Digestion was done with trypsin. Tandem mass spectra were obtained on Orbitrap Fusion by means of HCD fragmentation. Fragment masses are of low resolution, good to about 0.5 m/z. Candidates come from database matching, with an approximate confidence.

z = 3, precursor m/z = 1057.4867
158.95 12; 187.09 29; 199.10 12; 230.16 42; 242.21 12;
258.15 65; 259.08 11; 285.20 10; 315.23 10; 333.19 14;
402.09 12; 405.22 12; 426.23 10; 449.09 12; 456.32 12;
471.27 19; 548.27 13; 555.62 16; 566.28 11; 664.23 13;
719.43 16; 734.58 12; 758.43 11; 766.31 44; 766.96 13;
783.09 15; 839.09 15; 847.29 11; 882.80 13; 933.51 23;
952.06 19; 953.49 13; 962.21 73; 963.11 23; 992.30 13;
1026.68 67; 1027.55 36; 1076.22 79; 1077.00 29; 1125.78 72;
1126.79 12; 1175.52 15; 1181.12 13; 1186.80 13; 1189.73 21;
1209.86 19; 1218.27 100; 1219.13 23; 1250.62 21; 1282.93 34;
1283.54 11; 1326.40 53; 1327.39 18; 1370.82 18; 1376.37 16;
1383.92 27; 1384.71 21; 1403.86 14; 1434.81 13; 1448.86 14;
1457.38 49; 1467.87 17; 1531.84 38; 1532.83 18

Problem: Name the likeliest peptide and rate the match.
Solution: AWFDSEGQVVEGTSISESRGGGTGGGNTNWK
Assignment confidence: 99%

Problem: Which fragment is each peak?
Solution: {"158.95": "immonium W", "230.16": "a2", "258.15": "b2", "315.23": "y2-H2O", "333.19": "y2", "405.22": "b3", "548.27": "y4", "719.43": "y6", "758.43": "y7-H2O", "783.09": "y16++", "847.29": "b16++", "882.80": "y18++", "933.51": "y19++", "962.21": "y20++", "1026.68": "y21++", "1076.22": "y22++", "1125.78": "y23++", "1218.27": "y25++", "1282.93": "y26++", "1326.40": "y27++", "1383.92": "y28++", "1457.38": "y29++"}

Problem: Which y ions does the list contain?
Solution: y2, y4, y6, y16, y18, y19, y20, y21, y22, y23, y25, y26, y27, y28 and y29.

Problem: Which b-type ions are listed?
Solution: b2, b3 and b16.

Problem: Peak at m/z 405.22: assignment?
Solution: That peak, m/z 405.22, is b3: the first 3 residues (AWF), charge 1+.

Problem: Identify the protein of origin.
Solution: Replication protein A 70 kDa DNA-binding subunit (rpa1, Q01588), residues 404 to 434; the same sequence is also encoded elsewhere (other genes: 4).